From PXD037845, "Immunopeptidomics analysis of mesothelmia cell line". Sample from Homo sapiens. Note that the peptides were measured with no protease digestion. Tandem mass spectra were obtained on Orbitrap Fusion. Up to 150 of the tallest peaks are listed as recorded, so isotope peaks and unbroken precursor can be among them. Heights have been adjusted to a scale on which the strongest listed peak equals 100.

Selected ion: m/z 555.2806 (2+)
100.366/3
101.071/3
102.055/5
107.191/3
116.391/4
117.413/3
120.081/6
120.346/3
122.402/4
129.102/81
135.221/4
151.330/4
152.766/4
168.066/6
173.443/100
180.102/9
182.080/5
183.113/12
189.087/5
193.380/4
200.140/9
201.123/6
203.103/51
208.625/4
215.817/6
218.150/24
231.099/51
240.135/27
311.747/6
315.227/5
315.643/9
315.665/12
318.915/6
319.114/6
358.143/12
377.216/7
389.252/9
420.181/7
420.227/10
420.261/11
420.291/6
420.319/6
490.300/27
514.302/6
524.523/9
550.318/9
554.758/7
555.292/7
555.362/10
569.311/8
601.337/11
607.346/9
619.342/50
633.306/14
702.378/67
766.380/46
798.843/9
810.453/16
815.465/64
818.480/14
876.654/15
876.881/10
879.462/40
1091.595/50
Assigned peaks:
| m/z | ion |
|---|---|
| 102.055 | imm. E |
| 203.103 | a2 |
| 231.099 | b2 |
| 389.252 | y3 |
| 490.300 | y4 |
| 601.337 | y5-H2O |
| 619.342 | y5 |
| 702.378 | y6-CH4SO |
| 766.380 | y6 |
| 815.465 | y7-CH4SO |
| 879.462 | y7 |
Peptide call: TELM[+15.9949]ETTRI
Probability correct: 0.99
Chemical formula: C45H80N12O18S; Mass error: +2.9 ppm; Cleavages seen: 5 of 8; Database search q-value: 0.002; Neutral mass: 1108.547 Da